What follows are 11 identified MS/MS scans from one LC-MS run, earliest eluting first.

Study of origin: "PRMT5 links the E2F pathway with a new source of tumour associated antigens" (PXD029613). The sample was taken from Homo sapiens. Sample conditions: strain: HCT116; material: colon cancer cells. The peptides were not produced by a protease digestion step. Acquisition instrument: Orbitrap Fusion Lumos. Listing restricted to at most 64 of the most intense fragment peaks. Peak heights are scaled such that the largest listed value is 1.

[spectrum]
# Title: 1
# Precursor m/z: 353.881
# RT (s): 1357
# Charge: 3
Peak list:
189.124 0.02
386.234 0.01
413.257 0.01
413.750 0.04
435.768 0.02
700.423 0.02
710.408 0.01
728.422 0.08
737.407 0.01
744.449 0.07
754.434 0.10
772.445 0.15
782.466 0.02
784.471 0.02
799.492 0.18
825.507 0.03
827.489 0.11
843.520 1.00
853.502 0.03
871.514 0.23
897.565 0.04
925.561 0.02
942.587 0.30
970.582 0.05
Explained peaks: 189.124 (y2) | 772.445 (b6) | 871.514 (b7) | 970.582 (b8) | 754.434 (b6-H2O) | 853.502 (b7-H2O) | 744.449 (a6) | 843.520 (a7) | 942.587 (a8)
Shortlist: {"REKRTTVVA": "good"}
Stretches of unproven order: R1-T6

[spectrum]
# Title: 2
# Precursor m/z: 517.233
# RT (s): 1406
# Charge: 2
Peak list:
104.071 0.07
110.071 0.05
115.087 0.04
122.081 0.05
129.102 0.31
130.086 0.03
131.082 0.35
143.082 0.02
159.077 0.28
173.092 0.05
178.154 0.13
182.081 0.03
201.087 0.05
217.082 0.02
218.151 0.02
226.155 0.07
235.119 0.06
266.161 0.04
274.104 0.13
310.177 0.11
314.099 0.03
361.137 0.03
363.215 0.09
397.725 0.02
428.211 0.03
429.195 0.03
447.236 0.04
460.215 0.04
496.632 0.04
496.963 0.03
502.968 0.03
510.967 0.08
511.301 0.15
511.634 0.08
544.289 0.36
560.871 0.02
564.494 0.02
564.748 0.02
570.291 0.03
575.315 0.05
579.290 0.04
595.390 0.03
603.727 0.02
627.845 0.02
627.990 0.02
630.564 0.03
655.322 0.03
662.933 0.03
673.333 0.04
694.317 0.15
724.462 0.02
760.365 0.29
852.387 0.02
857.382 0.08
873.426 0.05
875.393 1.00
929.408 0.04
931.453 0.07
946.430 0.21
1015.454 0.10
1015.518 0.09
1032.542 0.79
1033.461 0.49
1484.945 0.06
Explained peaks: 182.081 (y1) | 310.177 (y2) | 447.236 (y3) | 544.289 (y4) | 673.333 (y5) | 760.365 (y6) | 875.393 (y7) | 946.430 (y8) | 159.077 (b2) | 274.104 (b3) | 361.137 (b4) | 852.387 (b8) | 655.322 (y5-H2O) | 857.382 (y7-H2O) | 429.195 (y7-H2O++) | 929.408 (y8-NH3) | 131.082 (a2) | 1033.461 (prec) | 217.082 (int SE) | 235.119 (int PH) | 266.161 (int HK) | 363.215 (int PHK) | 110.071 (imm(H))
Shortlist: {"SADSEPHKY": "firm"}
Stretches of unproven order: none

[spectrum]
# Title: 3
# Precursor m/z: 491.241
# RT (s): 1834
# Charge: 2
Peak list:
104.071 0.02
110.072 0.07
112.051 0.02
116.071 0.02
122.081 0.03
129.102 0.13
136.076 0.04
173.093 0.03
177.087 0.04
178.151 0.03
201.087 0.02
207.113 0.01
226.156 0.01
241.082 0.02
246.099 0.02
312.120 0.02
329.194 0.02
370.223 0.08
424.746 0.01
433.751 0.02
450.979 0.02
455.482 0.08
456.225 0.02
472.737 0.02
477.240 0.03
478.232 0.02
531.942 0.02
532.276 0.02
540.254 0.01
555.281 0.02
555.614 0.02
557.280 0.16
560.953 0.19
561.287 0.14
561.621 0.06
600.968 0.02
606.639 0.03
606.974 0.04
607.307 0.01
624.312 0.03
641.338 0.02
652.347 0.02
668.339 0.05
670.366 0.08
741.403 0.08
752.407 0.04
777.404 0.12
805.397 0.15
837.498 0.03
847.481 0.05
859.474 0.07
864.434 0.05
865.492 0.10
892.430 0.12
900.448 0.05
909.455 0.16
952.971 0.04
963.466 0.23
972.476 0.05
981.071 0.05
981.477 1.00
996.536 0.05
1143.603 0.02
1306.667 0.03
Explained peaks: 177.087 (y2) | 557.280 (y5) | 670.366 (y6) | 741.403 (y7) | 241.082 (b2) | 312.120 (b3) | 668.339 (b6) | 805.397 (b7) | 892.430 (b8) | 540.254 (y5-NH3) | 777.404 (a7) | 864.434 (a8) | 981.477 (prec) | 110.072 (imm(H))
Shortlist: {"[-17.0265]-QEALSRHSA": "firm"}
Stretches of unproven order: Q1-E2, S5-R6

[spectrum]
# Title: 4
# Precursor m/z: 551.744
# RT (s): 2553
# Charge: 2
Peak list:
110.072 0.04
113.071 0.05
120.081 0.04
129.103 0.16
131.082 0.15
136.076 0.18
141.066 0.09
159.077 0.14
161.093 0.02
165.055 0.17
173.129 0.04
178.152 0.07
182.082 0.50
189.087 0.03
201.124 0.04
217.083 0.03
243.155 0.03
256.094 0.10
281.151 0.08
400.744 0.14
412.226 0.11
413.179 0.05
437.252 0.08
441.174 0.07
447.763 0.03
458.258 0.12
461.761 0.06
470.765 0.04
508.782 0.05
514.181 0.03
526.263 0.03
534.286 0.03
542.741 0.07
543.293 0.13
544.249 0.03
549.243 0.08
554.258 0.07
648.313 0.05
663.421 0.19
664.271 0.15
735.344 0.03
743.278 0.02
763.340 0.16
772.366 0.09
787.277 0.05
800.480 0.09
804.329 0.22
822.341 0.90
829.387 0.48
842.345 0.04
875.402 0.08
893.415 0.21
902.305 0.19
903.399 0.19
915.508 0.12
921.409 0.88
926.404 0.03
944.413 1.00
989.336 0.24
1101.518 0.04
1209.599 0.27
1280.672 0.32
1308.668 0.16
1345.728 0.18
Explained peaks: 182.082 (y1) | 281.151 (y2) | 772.366 (y6) | 829.387 (y7) | 944.413 (y8) | 159.077 (b2) | 544.249 (b6) | 822.341 (b8) | 921.409 (b9) | 926.404 (y8-H2O) | 141.066 (b2-H2O) | 256.094 (b3-H2O) | 804.329 (b8-H2O) | 903.399 (b9-H2O) | 131.082 (a2) | 893.415 (a9) | 542.741 (prec-H2O++) | 217.083 (int TD) | 136.076 (imm(Y))
Shortlist: {"GTDGGRYDVY": "firm"}
Stretches of unproven order: G1-T2, G5-R6, Y7-D8
Apparently also in the isolation window: STDHIIRVY [z=2] - 189.087 (b2) | 437.252 (y3) | 441.174 (b4) | 554.258 (b5) | 663.421 (y5) | 800.480 (y6) | 915.508 (y7)

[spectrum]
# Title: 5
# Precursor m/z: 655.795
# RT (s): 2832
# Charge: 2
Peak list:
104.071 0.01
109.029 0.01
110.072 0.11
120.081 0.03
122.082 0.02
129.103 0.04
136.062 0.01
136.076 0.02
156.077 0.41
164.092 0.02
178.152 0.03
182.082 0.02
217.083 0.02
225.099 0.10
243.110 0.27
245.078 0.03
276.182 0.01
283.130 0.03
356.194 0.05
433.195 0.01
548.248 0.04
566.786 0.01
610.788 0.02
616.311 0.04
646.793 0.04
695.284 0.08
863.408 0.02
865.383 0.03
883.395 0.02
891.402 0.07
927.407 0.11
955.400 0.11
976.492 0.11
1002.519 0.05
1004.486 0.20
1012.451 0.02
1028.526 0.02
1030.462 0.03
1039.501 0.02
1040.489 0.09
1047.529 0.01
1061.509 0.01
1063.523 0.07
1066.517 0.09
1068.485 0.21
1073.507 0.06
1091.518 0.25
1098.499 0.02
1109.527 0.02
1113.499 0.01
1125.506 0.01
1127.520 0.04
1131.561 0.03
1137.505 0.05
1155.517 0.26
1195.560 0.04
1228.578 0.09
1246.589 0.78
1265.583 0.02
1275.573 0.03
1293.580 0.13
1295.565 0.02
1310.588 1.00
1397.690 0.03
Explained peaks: 156.077 (y1) | 243.110 (y2) | 356.194 (y3) | 616.311 (y5) | 1066.517 (y8) | 1195.560 (y9) | 245.078 (b2) | 548.248 (b4) | 695.284 (b5) | 955.400 (b7) | 1068.485 (b8) | 1155.517 (b9) | 225.099 (y2-H2O) | 1002.519 (y8-CH4SO) | 1131.561 (y9-CH4SO) | 891.402 (b7-CH4SO) | 1004.486 (b8-CH4SO) | 1091.518 (b9-CH4SO) | 1137.505 (b9-H2O) | 217.083 (a2) | 927.407 (a7) | 1040.489 (a8) | 1127.520 (a9) | 646.793 (prec-H2O++) | 1310.588 (prec) | 110.072 (imm(H)) | 120.081 (imm(F)) | 136.076 (imm(Y))
Shortlist: {"DEFRM[+15.9949]PYLSH": "firm"}
Stretches of unproven order: F3-R4, P6-Y7

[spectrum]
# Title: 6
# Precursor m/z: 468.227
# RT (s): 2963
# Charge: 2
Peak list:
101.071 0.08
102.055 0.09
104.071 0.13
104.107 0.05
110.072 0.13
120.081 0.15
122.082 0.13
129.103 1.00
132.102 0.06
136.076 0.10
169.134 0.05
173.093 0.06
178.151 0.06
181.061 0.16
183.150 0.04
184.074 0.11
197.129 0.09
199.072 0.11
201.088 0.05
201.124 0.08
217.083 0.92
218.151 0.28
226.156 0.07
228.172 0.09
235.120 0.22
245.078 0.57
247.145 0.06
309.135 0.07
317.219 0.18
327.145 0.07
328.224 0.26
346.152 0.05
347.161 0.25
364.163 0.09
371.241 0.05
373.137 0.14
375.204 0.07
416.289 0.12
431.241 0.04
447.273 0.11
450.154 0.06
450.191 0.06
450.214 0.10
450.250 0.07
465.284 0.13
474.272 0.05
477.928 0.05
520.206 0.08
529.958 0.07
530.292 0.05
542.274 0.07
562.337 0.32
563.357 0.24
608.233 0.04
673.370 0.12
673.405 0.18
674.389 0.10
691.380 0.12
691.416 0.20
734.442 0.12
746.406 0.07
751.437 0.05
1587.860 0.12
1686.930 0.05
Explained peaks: 132.102 (y1) | 328.224 (y3) | 465.284 (y4) | 562.337 (y5) | 691.380 (y6) | 245.078 (b2) | 608.233 (b5) | 447.273 (y4-H2O) | 673.370 (y6-H2O) | 217.083 (a2) | 346.152 (int EPH-H2O) | 364.163 (int EPH) | 431.241 (int PHPV) | 102.055 (imm(E)) | 110.072 (imm(H))
Shortlist: {"DEEPHPVL": "firm"}
Stretches of unproven order: D1-E2, P6-V7
Apparently also in the isolation window: DEQFVVKA [z=2] - 218.151 (y2) | 317.219 (y3) | 373.137 (b3) | 416.289 (y4) | 520.206 (b4) | 563.357 (y5) | 691.416 (y6)

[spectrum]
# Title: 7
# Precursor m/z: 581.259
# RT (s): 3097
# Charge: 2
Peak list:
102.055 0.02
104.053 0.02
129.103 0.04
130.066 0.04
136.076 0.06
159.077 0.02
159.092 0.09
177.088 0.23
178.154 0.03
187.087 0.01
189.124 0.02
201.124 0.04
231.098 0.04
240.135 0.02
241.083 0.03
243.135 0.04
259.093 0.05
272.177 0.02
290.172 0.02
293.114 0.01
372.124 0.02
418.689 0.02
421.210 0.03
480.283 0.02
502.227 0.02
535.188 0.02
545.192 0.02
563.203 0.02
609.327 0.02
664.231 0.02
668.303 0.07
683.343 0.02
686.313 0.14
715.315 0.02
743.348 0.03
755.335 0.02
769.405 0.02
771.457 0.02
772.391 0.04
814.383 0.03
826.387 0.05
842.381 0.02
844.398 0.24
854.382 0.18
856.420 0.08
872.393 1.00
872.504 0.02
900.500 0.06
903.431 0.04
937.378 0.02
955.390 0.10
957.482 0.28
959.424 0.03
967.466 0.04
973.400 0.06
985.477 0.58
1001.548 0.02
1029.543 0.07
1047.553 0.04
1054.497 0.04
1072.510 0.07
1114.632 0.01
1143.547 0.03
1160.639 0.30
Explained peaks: 189.124 (y2) | 480.283 (y4) | 609.327 (y5) | 772.391 (y6) | 903.431 (y7) | 259.093 (b2) | 973.400 (b7) | 241.083 (b2-H2O) | 372.124 (b3-H2O) | 535.188 (b4-H2O) | 664.231 (b5-H2O) | 955.390 (b7-H2O) | 102.055 (a1) | 231.098 (a2) | 104.053 (imm(M)) | 136.076 (imm(Y))
Shortlist: {"EEMYEKYVA": "good"}
Stretches of unproven order: K6-Y7, V8-A9

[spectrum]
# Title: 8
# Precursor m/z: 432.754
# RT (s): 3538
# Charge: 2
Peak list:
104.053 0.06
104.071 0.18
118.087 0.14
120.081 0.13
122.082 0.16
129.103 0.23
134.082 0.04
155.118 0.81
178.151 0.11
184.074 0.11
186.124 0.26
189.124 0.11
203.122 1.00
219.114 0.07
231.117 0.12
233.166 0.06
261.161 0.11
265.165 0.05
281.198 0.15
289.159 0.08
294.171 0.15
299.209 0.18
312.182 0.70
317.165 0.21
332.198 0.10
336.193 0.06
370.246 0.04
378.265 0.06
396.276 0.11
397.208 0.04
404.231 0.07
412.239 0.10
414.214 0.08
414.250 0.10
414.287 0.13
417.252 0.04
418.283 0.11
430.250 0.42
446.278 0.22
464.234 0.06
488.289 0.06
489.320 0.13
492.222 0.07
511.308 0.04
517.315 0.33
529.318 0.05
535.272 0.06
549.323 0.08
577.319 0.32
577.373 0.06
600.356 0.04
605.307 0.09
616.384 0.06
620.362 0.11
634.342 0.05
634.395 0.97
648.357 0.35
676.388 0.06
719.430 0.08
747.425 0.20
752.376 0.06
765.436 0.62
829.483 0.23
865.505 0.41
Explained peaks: 118.087 (y1) | 189.124 (y2) | 336.193 (y3) | 577.373 (y5) | 634.395 (y6) | 765.436 (y7) | 231.117 (b2) | 529.318 (b5) | 265.165 (b5++) | 676.388 (b6) | 747.425 (b7) | 511.308 (b5-H2O) | 203.122 (a2) | 719.430 (a7) | 299.209 (int GKI) | 317.165 (int MGK) | 332.198 (int IFA) | 430.250 (int MGKI) | 446.278 (int GKIF) | 104.053 (imm(M)) | 120.081 (imm(F))
Shortlist: {"VMGKIFAV": "firm"}
Stretches of unproven order: K4-I5

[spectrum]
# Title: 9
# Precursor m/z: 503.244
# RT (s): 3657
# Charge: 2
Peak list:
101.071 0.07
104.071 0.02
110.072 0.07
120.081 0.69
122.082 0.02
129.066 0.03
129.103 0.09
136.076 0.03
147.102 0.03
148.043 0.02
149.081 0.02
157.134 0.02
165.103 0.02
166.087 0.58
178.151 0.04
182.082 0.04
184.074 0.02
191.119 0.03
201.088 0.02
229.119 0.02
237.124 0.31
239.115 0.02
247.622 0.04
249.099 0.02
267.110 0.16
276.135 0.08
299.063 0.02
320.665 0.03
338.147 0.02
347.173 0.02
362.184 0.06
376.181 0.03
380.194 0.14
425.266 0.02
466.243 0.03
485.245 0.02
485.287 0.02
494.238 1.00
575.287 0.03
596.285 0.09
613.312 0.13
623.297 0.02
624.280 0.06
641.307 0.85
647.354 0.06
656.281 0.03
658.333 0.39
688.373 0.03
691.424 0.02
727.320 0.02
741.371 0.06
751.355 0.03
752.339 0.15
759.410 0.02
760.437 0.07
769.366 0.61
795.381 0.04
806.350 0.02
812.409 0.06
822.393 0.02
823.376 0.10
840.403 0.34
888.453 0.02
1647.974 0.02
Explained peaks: 166.087 (y1) | 237.124 (y2) | 267.110 (b2) | 380.194 (b3) | 494.238 (b4) | 247.622 (b4++) | 641.307 (b5) | 769.366 (b6) | 840.403 (b7) | 347.173 (y3-H2O) | 249.099 (b2-H2O) | 362.184 (b3-H2O) | 623.297 (b5-H2O) | 624.280 (b5-NH3) | 751.355 (b6-H2O) | 752.339 (b6-NH3) | 376.181 (b6-H2O++) | 822.393 (b7-H2O) | 823.376 (b7-NH3) | 239.115 (a2) | 466.243 (a4) | 613.312 (a5) | 741.371 (a6) | 812.409 (a7) | 276.135 (int FQ) | 101.071 (imm(Q)) | 110.072 (imm(H)) | 120.081 (imm(F))
Shortlist: {"HEINFQAF": "firm"}
Stretches of unproven order: H1-E2

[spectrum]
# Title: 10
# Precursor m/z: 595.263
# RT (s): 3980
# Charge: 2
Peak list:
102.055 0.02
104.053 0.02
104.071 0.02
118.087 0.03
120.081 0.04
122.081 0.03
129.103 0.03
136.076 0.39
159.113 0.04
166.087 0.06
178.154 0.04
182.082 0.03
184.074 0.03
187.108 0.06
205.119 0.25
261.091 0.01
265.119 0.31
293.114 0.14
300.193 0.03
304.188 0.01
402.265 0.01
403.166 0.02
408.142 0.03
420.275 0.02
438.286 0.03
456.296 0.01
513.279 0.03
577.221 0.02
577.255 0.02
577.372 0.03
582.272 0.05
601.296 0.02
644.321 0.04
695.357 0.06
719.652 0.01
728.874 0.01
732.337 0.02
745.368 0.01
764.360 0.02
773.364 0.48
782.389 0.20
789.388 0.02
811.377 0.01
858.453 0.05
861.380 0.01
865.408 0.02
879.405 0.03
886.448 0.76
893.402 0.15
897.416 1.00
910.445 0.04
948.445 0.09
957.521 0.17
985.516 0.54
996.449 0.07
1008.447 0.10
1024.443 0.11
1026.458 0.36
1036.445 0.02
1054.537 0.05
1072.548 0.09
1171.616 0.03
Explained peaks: 166.087 (y1) | 582.272 (y4) | 695.357 (y5) | 782.389 (y6) | 897.416 (y7) | 1026.458 (y8) | 293.114 (b2) | 408.142 (b3) | 764.360 (b6) | 893.402 (b7) | 1024.443 (b8) | 879.405 (y7-H2O) | 1008.447 (y8-H2O) | 265.119 (a2) | 865.408 (a7) | 996.449 (a8) | 261.091 (int EM) | 102.055 (imm(E)) | 104.053 (imm(M)) | 120.081 (imm(F)) | 136.076 (imm(Y))
Shortlist: {"YEDSLREMF": "firm"}
Stretches of unproven order: none

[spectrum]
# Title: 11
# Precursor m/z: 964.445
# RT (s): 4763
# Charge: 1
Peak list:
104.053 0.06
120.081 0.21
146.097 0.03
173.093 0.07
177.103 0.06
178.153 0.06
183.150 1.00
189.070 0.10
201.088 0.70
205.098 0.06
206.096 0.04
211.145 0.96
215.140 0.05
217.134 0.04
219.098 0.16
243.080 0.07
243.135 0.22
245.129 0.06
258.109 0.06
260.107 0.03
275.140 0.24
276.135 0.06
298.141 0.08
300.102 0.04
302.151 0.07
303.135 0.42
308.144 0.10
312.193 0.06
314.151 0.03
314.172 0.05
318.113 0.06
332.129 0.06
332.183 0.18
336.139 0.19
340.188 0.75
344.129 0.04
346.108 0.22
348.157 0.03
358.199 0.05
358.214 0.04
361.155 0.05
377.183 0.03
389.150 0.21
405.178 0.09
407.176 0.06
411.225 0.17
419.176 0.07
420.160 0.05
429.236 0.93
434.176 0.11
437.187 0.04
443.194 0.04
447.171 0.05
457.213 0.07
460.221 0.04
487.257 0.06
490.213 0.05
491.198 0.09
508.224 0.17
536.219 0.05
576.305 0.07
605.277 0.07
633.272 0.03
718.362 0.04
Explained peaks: 219.098 (y2) | 332.183 (y3) | 429.236 (y4) | 576.305 (y5) | 201.088 (b2) | 332.129 (b3) | 389.150 (b4) | 536.219 (b5) | 633.272 (b6) | 314.172 (y3-H2O) | 411.225 (y4-H2O) | 173.093 (a2) | 361.155 (a4) | 508.224 (a5) | 605.277 (a6) | 300.102 (int EMG-H2O) | 302.151 (int GFP) | 318.113 (int EMG) | 336.139 (int MGF) | 340.188 (int PLE) | 358.214 (int FPL) | 487.257 (int FPLE) | 104.053 (imm(M)) | 120.081 (imm(F))
Shortlist: {"AEMGFPLEA": "firm"}
Stretches of unproven order: A1-E2, E8-A9